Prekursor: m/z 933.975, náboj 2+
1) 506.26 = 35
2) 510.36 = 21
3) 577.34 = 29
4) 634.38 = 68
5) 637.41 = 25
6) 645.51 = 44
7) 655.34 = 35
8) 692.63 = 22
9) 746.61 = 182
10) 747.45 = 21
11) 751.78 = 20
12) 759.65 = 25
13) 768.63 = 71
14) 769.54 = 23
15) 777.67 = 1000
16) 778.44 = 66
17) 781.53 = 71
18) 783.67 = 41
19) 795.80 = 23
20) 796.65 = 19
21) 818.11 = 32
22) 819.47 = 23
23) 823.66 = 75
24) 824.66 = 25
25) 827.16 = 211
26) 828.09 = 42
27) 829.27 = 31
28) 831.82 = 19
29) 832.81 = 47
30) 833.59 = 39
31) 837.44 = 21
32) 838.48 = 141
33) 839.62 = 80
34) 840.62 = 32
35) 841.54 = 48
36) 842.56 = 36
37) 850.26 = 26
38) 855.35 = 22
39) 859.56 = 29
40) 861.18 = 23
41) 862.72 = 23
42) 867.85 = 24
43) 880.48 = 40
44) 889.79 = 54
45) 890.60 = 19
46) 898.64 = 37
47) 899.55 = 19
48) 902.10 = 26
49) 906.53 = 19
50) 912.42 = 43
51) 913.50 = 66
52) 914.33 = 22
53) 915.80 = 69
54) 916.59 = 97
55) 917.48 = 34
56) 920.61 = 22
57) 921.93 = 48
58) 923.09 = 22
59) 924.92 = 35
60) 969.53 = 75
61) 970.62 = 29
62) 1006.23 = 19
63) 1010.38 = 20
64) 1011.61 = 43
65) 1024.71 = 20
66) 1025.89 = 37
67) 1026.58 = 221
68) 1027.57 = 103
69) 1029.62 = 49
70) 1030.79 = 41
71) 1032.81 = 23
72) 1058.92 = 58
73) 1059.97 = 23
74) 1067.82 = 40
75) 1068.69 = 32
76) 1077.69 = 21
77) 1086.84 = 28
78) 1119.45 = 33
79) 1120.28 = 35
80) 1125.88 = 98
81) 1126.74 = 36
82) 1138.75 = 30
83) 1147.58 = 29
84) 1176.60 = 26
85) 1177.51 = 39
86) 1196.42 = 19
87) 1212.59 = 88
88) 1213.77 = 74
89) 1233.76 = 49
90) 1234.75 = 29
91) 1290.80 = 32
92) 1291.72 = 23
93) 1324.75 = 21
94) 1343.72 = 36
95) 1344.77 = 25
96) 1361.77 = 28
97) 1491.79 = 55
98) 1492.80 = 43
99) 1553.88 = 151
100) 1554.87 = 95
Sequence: TIVPLMSVGMGFGAGSGTGK
Est. probability: 99%
Modifications: none; Molecular formula: C81H135N21O25S2; Monoisotopic mass: 1865.9379 Da; Intensity explained: 53%; Bonds covered: 10 of 19; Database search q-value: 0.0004; Observed mass: 1865.935 Da; Stretches of unproven order: T1-I2, P4-M6, S7-V8, G15-K20
Annotated peaks:
m/z 506.26: y6
m/z 577.34: y7
m/z 634.38: y8
m/z 781.53: y9
m/z 838.48: y10
m/z 969.53: y11
m/z 1026.58: y12
m/z 1212.59: y14
m/z 1553.88: y17
m/z 777.67: y17^2
m/z 827.16: y18^2
m/z 841.54: b8
m/z 898.64: b9
m/z 1029.62: b10
m/z 1233.76: b12
m/z 1290.80: b13
m/z 1361.77: b14
m/z 637.41: b6-H2O
m/z 823.66: b8-H2O
m/z 1011.61: b10-H2O
m/z 824.66: b8-H2O isotope
m/z 839.62: y10 isotope
m/z 899.55: b9 isotope
m/z 970.62: y11 isotope
m/z 1027.57: y12 isotope
m/z 1213.77: y14 isotope
m/z 1234.75: b12 isotope
m/z 1291.72: b13 isotope
m/z 1554.87: y17 isotope

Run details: Sample conditions: run type: fraction series; organism: Methanosaeta and Candidatus Velamenicoccus archaeovorus (enrichment culture); material: cells; medium: methanogenic medium with limonene as carbon source; fraction: gel slice 10. Proteolysis was carried out with trypsin. Instrument: LTQ Orbitrap Velos, CID. Expect fragment mass errors of up to 0.5 m/z.